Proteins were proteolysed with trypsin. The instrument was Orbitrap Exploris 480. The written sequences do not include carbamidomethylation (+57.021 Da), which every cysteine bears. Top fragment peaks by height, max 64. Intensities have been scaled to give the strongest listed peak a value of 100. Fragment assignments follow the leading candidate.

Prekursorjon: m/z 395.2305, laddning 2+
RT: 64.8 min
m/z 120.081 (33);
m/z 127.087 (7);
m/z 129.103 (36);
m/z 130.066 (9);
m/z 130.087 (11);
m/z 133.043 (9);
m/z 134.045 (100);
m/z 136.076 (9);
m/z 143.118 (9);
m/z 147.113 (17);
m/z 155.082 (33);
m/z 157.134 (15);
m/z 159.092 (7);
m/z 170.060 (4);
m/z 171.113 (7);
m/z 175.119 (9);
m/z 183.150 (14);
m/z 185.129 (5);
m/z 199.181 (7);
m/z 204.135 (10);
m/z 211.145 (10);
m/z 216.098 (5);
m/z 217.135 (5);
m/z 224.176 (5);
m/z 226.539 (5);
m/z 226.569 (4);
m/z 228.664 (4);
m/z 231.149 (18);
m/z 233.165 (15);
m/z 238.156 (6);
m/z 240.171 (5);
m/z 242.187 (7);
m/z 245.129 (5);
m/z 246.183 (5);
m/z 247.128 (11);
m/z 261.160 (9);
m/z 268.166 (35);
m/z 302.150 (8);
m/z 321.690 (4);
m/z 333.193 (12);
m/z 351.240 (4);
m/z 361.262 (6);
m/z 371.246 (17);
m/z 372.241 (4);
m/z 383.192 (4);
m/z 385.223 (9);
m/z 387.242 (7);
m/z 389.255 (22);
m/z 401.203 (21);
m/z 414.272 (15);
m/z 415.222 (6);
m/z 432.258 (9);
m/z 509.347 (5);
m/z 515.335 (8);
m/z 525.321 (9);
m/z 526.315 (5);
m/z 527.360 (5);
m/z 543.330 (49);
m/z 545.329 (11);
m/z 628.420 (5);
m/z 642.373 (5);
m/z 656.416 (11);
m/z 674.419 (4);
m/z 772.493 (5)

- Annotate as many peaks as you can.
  {"y1+ +D": 134.045, "y2+ +L": 247.128, "y4+ +PG": 401.203, "b2+ +KL": 242.187, "b3+ +F": 389.255, "b5+ +PG": 543.330, "b6+ +L": 656.416, "y4-H2O+": 383.192, "b2-H2O+": 224.176, "b3-H2O+": 371.246, "b5-H2O+": 525.321, "a3+": 361.262, "a5+": 515.335, "a6+": 628.420, "PGL internal": 268.166, "FPG internal": 302.150, "immonium F": 120.081}

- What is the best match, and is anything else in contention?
  KLFPGLD
P(correct): 90%

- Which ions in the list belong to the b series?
  b2, b3, b5 and b6.

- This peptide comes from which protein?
  Carbohydrate ABC transporter substrate-binding protein, CUT1 family (Ferpe_0815, H9UBN8), residues 346 to 352.

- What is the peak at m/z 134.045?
  The identity of the m/z 134.045 peak is y1+: the last residue (D), charge 1+.

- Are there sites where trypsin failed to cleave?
  1, on the C-terminal side of K1.